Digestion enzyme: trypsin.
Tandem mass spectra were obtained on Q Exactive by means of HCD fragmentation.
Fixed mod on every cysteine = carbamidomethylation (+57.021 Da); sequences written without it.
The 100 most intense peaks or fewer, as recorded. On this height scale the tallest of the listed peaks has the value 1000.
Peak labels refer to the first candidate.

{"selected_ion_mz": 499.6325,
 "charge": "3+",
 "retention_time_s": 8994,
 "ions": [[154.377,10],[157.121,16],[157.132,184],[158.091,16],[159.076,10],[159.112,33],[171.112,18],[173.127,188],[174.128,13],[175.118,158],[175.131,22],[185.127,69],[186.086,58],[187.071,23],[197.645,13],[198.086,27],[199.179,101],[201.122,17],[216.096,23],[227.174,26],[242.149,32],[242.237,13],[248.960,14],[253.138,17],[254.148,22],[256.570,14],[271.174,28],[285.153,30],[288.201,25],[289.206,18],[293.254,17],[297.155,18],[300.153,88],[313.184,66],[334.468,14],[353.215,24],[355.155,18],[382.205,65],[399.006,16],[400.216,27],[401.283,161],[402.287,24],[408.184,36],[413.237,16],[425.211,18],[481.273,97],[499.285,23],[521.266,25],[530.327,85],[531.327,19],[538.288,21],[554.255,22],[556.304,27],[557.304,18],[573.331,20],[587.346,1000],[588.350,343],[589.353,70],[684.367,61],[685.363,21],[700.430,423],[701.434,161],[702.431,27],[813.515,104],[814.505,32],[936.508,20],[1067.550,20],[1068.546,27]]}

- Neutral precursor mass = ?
  The expression (m/z − 1.00728) × 3 evaluates to 1495.876 Da.

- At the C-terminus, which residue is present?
  Residue: arginine (R).

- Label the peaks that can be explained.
  y1 175.118 | y2 288.201 | y3 401.283 | y4 530.327 | y5 587.346 | y6 700.430 | y7 813.515 | b2 185.127 | b3 313.184 | b4 400.216 | b6 556.304 | b7 684.367 | y1-NH3 158.091 | y2-NH3 271.174 | b4-H2O 382.205 | b5-H2O 481.273 | b6-H2O 538.288 | a2 157.132 | int(GE-CO) 159.076 | int(IG) 171.112 | int(GQ) 186.086 | int(GE) 187.071 | int(QS-H2O) 198.086 | int(II-CO) 199.179 | int(QS) 216.096 | int(II) 227.174 | int(LQ) 242.149 | int(VGQ) 285.153 | int(IGE) 300.153 | int(IIGE) 413.237 | y3 isotope 402.287 | y4 isotope 531.327 | b6 isotope 557.304 | y5 isotope 588.350 | y5 2nd isotope 589.353 | y6 isotope 701.434 | y6 2nd isotope 702.431

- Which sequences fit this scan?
  - ALQSVGQIIGELLR	confident

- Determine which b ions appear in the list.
  b2, b3, b4, b6 and b7.

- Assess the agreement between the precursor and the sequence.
  The mass error is +2.3 ppm, as the calculated m/z is 499.6314.

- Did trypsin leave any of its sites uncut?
  No site was missed.

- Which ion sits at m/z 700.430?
  At m/z 700.430: y6, corresponding to the last 6 residues (IGELLR), charge 1+.